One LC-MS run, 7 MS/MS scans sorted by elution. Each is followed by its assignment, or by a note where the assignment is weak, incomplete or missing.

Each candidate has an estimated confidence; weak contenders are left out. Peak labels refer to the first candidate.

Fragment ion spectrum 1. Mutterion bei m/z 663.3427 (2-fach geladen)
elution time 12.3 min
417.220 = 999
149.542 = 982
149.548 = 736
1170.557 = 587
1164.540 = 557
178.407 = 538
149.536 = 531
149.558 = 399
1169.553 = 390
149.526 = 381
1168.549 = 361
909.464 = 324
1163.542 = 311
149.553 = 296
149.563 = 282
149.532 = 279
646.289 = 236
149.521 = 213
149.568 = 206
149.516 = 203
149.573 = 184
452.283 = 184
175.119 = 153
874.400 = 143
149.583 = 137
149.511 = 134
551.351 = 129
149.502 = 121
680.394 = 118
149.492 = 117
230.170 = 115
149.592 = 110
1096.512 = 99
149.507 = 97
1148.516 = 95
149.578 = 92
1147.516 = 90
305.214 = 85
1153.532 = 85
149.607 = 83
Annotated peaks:
175.12,y1
417.22,y4
646.29,y7
874.40,y9
452.28,b1
551.35,b2
680.39,b3
909.46,b6
305.21,cleaved tag
Peptide candidates: {"(+304.21)-FVEGGDAGNR": 0.99}
Monoisotopic mass: 1324.6696 Da
Peptide ends: one end was not made by the enzyme
Residues the ladder does not order: G4-D6, A7-N9

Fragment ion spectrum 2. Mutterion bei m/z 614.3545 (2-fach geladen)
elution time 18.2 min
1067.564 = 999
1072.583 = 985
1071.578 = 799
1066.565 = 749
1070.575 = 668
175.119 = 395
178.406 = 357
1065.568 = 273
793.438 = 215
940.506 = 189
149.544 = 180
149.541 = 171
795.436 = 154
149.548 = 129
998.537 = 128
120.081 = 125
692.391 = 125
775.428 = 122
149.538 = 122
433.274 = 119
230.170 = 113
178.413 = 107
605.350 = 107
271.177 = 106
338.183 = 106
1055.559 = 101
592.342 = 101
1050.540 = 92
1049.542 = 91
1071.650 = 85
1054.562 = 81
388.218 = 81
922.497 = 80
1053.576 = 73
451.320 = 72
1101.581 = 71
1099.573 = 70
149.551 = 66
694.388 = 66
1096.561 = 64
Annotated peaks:
175.12,y1
694.39,y6
795.44,y7
433.27,b1
692.39,b4
793.44,b5
940.51,b6
271.18,y2-NH3
775.43,b5-H2O
922.50,b6-H2O
605.35,precursor-H2O++
120.08,imm(F)
Peptide candidates: {"(+304.21)-QTSATFLR": 0.99}
Monoisotopic mass: 1226.6944 Da
Peptide ends: one end was not made by the enzyme
Residues the ladder does not order: S3-A4

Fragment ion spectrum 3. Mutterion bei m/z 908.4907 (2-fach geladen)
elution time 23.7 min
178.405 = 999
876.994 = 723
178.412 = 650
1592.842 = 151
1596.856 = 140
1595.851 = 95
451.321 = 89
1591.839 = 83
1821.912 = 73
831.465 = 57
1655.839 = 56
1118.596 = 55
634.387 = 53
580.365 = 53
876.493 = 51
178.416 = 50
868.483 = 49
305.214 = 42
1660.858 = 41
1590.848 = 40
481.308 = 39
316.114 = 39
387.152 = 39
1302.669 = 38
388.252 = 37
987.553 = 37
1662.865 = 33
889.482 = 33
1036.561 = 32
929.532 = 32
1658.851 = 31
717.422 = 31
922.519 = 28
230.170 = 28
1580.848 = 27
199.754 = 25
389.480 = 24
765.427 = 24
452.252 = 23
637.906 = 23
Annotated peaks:
451.32,y1
580.37,y2
717.42,y3
831.47,y4
987.55,y6
1118.60,y7
452.25,b1
634.39,b3-CH4SO
765.43,b4-CH4SO
876.49,precursor-CH4SO++
305.21,cleaved tag
Peptide candidates: {"(+304.21)-M(+15.99)FVMGVNHEK(+304.21)": 0.90}
Monoisotopic mass: 1814.9668 Da
Peptide ends: one end was not made by the enzyme
Residues the ladder does not order: F2-V3, G5-V6

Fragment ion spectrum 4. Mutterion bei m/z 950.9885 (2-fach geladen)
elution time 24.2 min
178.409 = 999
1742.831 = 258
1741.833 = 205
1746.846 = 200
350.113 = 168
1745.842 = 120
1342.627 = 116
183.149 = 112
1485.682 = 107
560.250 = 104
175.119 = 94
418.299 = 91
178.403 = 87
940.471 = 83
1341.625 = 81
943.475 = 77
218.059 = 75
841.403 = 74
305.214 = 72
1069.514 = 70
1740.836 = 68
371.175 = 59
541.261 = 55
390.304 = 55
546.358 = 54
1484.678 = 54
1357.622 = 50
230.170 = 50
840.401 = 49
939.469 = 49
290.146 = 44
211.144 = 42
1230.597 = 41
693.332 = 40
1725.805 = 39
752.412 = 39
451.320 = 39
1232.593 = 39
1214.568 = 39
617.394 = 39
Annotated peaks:
175.12,y1
290.15,y2
418.30,b1
546.36,b2
617.39,b3
390.30,a1
305.21,cleaved tag
Peptide candidates: {"(+304.21)-IQALQQQAD(-18.01)EAEDR": 0.20, "(+304.21)-IQALQQQADEAE(-18.01)DR": 0.10, "(+304.21)-IQALQQQADE(-18.01)AEDR": 0.10, "anything else": 0.60}

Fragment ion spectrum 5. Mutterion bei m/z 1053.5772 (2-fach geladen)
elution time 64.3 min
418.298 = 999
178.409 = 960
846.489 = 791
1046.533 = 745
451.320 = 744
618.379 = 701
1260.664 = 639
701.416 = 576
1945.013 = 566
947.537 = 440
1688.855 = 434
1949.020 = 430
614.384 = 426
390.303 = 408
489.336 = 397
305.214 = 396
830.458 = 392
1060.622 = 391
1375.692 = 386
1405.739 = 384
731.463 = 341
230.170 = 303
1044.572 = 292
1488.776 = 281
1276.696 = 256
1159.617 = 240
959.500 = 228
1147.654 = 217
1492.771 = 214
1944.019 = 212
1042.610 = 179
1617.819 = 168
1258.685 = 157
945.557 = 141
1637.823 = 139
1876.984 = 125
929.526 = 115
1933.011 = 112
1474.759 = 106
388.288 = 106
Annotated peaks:
451.32,y1
614.38,y2
701.42,y3
830.46,y4
959.50,y5
1046.53,y6
1159.62,y7
1260.66,y8
1375.69,y9
1488.78,y10
1617.82,y11
1688.86,y12
418.30,b1
489.34,b2
618.38,b3
731.46,b4
846.49,b5
947.54,b6
1060.62,b7
1147.65,b8
1276.70,b9
1405.74,b10
1492.77,b11
929.53,b6-H2O
1042.61,b7-H2O
1258.69,b9-H2O
1474.76,b11-H2O
1637.82,b12-H2O
390.30,a1
1044.57,precursor-H2O++
305.21,cleaved tag
Peptide candidates: {"(+304.21)-IAELDTLSEESYK(+304.21)": 0.99}
Monoisotopic mass: 2105.1389 Da
Peptide ends: one end was not made by the enzyme
Residues the ladder does not order: none

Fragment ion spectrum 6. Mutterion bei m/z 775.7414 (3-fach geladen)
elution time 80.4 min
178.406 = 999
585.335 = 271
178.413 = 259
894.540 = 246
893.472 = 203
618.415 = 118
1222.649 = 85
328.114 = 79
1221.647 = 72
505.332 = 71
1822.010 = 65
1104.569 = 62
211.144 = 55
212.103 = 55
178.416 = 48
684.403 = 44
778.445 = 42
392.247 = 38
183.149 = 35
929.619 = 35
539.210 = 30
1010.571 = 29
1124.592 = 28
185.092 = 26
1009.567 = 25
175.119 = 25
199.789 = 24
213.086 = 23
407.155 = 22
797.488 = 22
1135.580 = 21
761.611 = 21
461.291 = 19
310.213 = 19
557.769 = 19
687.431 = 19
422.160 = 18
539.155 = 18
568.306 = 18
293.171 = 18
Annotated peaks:
175.12,y1
585.34,y5
293.17,y5++
684.40,y6
797.49,y7
894.54,y8
1009.57,y9
1124.59,y10
1221.65,y11
392.25,b1
505.33,b2
618.42,b3
778.45,b4
893.47,b5
1104.57,b7
568.31,y5-NH3
310.21,PLV internal
328.11,PDD internal
539.21,PNPDD internal
1010.57,y9 13C
1222.65,y11 13C
Peptide candidates: {"(+304.21)-SLLC(+57.02)DPNPDDPLVPEIAR": 0.99}
Monoisotopic mass: 2324.2007 Da
Peptide ends: one end was not made by the enzyme
Residues the ladder does not order: P6-N7, P14-A17

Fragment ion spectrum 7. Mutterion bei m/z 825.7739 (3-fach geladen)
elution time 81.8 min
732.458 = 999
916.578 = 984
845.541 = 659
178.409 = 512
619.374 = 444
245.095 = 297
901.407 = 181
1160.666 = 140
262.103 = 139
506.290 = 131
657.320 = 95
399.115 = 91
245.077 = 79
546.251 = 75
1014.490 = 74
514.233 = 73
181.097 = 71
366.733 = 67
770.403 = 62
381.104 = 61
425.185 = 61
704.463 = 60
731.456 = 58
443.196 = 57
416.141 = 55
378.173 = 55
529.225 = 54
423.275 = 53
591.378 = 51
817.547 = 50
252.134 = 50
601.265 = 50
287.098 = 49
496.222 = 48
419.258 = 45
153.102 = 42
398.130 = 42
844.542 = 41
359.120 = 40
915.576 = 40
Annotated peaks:
262.10,y2
546.25,y5
419.26,b1
506.29,b2
619.37,b3
732.46,b4
845.54,b5
916.58,b6
1160.67,b8
245.08,y2-NH3
359.12,y3-NH3
416.14,y4-NH3
529.23,y5-NH3
591.38,a3
704.46,a4
817.55,a5
245.10,PM(+15.99) internal
443.20,PM(+15.99)PT internal
514.23,PM(+15.99)PTA internal
601.27,PM(+15.99)PTAS internal
Peptide candidates: {"(+304.21)-NSLLIAPM(+15.99)PTASTAQILGNNE": 0.90}
Monoisotopic mass: 2474.3011 Da
Peptide ends: one end was not made by the enzyme
Residues the ladder does not order: P7-M8, P9-I16, L17-N19, N20-E21

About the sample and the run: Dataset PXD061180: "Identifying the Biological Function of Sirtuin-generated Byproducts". Derived from Homo sapiens. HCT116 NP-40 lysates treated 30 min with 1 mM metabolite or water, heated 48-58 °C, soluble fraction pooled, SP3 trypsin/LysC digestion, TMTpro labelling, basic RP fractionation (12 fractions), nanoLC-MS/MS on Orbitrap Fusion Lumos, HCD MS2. The sample: strain: HCT116; material: cell lysate; extract: soluble fraction after 48-58 °C heat gradient; multiplexed treatments: water control, O-acetyl-ADP-ribose, ADP-ribose, nicotinamide, NAD, AMP (1 mM each). The peptides come from proteins digested with trypsin. How were the spectra acquired? On Orbitrap Fusion Lumos, using HCD.